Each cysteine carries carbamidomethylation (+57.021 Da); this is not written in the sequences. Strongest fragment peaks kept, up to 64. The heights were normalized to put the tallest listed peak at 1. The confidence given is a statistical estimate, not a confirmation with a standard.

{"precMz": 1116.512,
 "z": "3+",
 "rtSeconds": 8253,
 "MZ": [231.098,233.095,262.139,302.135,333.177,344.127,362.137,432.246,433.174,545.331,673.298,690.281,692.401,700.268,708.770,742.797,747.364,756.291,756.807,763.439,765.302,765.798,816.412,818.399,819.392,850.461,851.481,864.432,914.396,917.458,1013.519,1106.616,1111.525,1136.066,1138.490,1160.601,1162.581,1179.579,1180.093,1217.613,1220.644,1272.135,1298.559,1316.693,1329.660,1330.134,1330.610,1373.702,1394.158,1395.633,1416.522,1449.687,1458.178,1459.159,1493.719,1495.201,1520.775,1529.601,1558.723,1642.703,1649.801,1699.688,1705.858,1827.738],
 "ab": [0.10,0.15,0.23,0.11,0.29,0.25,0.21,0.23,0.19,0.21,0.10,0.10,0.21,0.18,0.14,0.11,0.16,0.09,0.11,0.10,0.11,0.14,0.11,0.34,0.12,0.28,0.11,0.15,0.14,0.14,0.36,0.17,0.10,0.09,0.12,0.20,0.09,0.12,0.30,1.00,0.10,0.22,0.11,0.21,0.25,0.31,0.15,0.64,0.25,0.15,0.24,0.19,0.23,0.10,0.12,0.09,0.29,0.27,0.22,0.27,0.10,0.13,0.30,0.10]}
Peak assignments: y2 at 262.139, y3 at 333.177, y4 at 432.246, y5 at 545.331, y6 at 692.401, y7 at 763.439, y8 at 850.461, y9 at 1013.519, y10 at 1160.601, y11 at 1217.613, y12 at 1316.693, y13 at 1373.702, y14 at 1520.775, y16 at 1705.858, y21^2+ at 1136.066, y22^2+ at 1179.579, y24^2+ at 1272.135, y25^2+ at 1329.660, y26^2+ at 1394.158, y27^2+ at 1458.178, y28^2+ at 1493.719, b2 at 233.095, b3 at 362.137, b4 at 433.174, b6 at 690.281, b13 at 1416.522, b14 at 1529.601, b15 at 1642.703, b16 at 1699.688, b17 at 1827.738, y15-NH3^2+ at 816.412, y27-NH3^2+ at 1449.687, b3-H2O at 344.127, internal TE at 231.098, internal TEA at 302.135
Possible sequences:
* MTEAQEDGQSTSELIGQFGVGFYSAFLVADK and a sodium ion in place of a proton (+21.982 Da), position not fixed by the fragments, probability 90%
Species: Cricetulus griseus

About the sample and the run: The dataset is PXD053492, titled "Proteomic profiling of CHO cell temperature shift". Source species: Cricetulus griseus. Sample details: strain: CHO-K1 (monoclonal antibody producing); material: cells; medium: SFM-II; treatment: 37 °C (no shift). Protease used: trypsin. The peptide ions were fragmented by HCD; the mass spectrometer was Orbitrap Eclipse.